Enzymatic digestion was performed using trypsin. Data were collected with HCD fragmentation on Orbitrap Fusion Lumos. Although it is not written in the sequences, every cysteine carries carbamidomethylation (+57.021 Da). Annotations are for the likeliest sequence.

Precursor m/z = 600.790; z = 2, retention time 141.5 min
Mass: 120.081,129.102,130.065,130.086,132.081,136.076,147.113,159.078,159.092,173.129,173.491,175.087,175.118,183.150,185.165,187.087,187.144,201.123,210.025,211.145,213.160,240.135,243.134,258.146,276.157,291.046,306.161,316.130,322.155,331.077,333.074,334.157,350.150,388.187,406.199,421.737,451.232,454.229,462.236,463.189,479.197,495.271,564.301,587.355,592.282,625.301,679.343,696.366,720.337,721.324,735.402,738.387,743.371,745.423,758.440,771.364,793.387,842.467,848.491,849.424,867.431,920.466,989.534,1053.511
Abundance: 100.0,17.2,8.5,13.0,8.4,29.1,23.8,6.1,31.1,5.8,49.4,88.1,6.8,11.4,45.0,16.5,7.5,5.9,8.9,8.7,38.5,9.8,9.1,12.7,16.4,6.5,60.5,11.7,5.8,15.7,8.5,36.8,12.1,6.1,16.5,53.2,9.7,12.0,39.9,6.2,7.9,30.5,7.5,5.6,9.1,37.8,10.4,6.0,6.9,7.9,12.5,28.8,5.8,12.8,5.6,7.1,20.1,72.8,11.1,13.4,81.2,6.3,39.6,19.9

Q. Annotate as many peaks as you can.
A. immonium F at 120.08, y6 at 867.43, a2 at 306.16, y3 at 462.24, y4 at 625.30, b2 at 334.16, immonium W at 159.09, immonium Y at 136.08, y5 at 738.39, y1 at 147.11, y7 at 1053.51, y1-H2O at 129.10, int. EIY at 406.20, y2 at 276.16, y6-H2O at 849.42, y1-NH3 at 130.09, y2-H2O at 258.15, int. YW at 350.15, int. WE at 316.13, int. EI at 243.13, parent-NH3(2+) at 592.28, int. YWE at 479.20, int. EIY-H2O at 388.19, int. YW-CO at 322.16

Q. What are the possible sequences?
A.
  FWEIYWEK [almost certain]

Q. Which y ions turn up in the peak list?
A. y1, y2, y3, y4, y5, y6 and y7.

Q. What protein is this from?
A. Calcium homeostasis modulator protein 6 (Calhm6, Q8C9E8), residues 207 to 214.